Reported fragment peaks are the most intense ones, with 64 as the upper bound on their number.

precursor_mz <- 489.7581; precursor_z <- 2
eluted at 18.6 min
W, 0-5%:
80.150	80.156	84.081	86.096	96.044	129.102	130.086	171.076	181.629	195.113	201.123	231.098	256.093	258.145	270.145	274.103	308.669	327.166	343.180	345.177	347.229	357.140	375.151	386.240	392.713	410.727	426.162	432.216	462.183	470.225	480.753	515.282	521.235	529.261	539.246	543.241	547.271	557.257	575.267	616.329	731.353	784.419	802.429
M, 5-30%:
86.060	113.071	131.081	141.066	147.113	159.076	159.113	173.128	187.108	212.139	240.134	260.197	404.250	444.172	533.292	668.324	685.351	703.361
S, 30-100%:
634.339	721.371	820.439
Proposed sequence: GTVSTEGSIK, confident, 99%
PTMs: none; Molecular formula: C40H71N11O17; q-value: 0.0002; Precursor neutral mass: 977.502 Da; Residues whose order the peaks leave open: G1-T2
Ions assigned:
721.37 → y7
634.34 → y6
820.44 → y8
240.13 → b3-18
131.08 → a2
159.08 → b2
404.25 → y4
533.29 → y5
141.07 → b2-18
703.36 → y7-18
147.11 → y1
173.13 → int(TV-28)
187.11 → int(VS)
260.20 → y2
159.11 → int(VS-28)
129.10 → y1-18
480.75 → parent-18^2
347.23 → y3
130.09 → y1-17
515.28 → y5-18
375.15 → int(STEG)
557.26 → b6-18
86.10 → imm. L/I
802.43 → y8-18
616.33 → y6-18
201.12 → int(TV)
345.18 → b4
308.67 → y6-18^2
386.24 → y4-18
327.17 → b4-18
231.10 → int(TE)
84.08 → imm. K-17
274.10 → int(EGS)
410.73 → y8^2
547.27 → a6
256.09 → int(EGS-18)
575.27 → b6
258.15 → b3

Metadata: The sample is from Arabidopsis thaliana. Sample details: genotype: DCS3 overexpression (HA tag); treatment: immunoprecipitation bait DCS3 (HA tag). Proteolytic enzyme: trypsin. Instrument and fragmentation method: Orbitrap Fusion, HCD.